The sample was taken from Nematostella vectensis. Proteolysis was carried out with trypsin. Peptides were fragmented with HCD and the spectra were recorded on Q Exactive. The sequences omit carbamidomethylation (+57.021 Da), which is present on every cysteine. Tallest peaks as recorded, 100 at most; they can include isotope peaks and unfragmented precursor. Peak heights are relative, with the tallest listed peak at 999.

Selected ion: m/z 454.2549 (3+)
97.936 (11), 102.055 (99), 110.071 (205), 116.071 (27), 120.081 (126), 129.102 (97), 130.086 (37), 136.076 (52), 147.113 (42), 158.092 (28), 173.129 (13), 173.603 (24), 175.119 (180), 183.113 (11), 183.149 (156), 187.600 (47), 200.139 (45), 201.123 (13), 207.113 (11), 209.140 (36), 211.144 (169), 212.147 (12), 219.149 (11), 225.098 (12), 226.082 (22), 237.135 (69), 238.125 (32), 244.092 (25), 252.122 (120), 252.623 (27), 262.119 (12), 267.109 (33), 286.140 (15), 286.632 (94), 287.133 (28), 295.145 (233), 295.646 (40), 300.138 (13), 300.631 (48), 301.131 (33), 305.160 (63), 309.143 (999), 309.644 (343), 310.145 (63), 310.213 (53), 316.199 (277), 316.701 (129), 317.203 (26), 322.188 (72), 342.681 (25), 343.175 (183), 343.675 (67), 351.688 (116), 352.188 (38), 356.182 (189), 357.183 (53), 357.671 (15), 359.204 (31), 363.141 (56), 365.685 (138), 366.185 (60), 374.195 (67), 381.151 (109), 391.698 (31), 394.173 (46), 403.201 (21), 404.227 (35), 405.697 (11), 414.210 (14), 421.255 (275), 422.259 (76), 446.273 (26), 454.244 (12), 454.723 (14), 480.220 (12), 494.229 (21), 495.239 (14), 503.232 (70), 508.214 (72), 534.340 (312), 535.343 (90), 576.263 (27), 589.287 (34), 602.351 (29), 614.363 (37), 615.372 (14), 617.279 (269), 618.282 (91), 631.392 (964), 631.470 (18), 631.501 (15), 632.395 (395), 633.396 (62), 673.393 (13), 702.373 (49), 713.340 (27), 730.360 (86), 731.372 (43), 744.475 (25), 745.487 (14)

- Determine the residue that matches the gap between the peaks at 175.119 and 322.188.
  The distance between the peaks is 147.069, which fits the residue mass of phenylalanine (F), 147.068.

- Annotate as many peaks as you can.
  b5++ = 309.143, y5 = 631.392, y5 13C = 632.395, b5++ 13C = 309.644, y4 = 534.340, y5++ = 316.199, y3 = 421.255, b5 = 617.279, immonium H = 110.071, b3-H2O = 356.182, y1 = 175.119, LP internal = 211.144, LP-CO internal = 183.149, b6++ = 365.685, y5++ 13C = 316.701, immonium F = 120.081, b4++ = 252.122, HEN internal = 381.151, immonium E = 102.055, b5 13C = 618.282, y4 13C = 535.343, b6 = 730.360, y3 13C = 422.259, y2 = 322.188, b4 = 503.232, b2 = 237.135, b3 = 374.195, y2-NH3 = 305.160, b5++ 13C2 = 310.145, y5 13C2 = 633.396, b6++ 13C = 366.185, HEN-H2O internal = 363.141, PLV internal = 310.213, b3-H2O 13C = 357.183, b5-NH3++ = 300.631, b3++ = 187.600, y5-NH3 = 614.363, a2 = 209.140, y3-NH3 = 404.227, a5 = 589.287, b5-NH3++ 13C = 301.131, HE internal = 267.109, y1-NH3 = 158.092, b4++ 13C = 252.623, b6-NH3 = 713.340, y5++ 13C2 = 317.203, EN internal = 244.092, y6 = 744.475, EN-H2O internal = 226.082, b7++ = 414.210, b5-H2O++ = 300.138, VHEN internal = 480.220, LP internal 13C = 212.147, b7-NH3++ = 405.697

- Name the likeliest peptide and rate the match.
  HVHENLPLVFR (very high)

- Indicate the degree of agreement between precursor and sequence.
  A theoretical m/z of 454.2543 puts the error at +1.3 ppm.

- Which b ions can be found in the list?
  b2, b3, b4, b5, b6 and b7.